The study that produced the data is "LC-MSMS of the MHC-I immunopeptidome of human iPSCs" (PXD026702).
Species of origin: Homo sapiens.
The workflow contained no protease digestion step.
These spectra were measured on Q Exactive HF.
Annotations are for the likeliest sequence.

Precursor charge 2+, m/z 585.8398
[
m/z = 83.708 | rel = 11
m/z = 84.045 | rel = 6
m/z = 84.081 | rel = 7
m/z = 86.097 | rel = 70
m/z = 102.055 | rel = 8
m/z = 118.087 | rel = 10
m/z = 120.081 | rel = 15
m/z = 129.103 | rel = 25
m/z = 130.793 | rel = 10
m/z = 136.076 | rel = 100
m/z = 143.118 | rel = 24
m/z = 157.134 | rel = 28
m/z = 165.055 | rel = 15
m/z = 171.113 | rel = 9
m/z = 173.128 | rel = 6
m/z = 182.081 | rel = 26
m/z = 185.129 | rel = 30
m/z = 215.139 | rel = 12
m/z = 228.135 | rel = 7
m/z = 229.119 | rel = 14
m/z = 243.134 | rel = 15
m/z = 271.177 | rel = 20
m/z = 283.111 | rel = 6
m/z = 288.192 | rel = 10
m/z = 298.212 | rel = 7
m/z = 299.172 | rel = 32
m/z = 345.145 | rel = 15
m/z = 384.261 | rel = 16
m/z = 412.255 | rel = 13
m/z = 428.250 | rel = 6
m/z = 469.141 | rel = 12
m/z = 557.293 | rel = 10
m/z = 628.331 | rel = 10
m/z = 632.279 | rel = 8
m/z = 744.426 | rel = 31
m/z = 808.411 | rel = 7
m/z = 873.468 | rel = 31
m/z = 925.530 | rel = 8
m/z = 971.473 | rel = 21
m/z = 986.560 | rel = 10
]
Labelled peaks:
| m/z | ion |
|---|---|
| 84.045 | immonium E-H2O |
| 84.081 | immonium K-NH3 |
| 86.097 | immonium L/I |
| 102.055 | immonium E |
| 118.087 | y(1)+ |
| 157.134 | a(2)+ |
| 185.129 | b(2)+ |
| 228.135 | y(2)-H2O+ |
| 229.119 | y(2)-NH3+ |
| 298.212 | b(3)+ |
| 299.172 | y(3)-H2O+ |
| 428.250 | int(AEKV) |
| 744.426 | y(7)+ |
| 873.468 | y(8)+ |
| 925.530 | b(9)+ |
| 986.560 | y(9)+ |
Candidate peptides:
1) ALIEAEKVAQV, probability 99%
Modifications: none; Calculated mass: 1169.6656 Da; Bonds covered: 5 of 10; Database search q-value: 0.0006; Source protein: Erlin-2 (ERLIN2, O94905); Taxon: Homo sapiens; Measured neutral mass: 1169.665 Da; Order taken from the database: A1-L2, A5-A9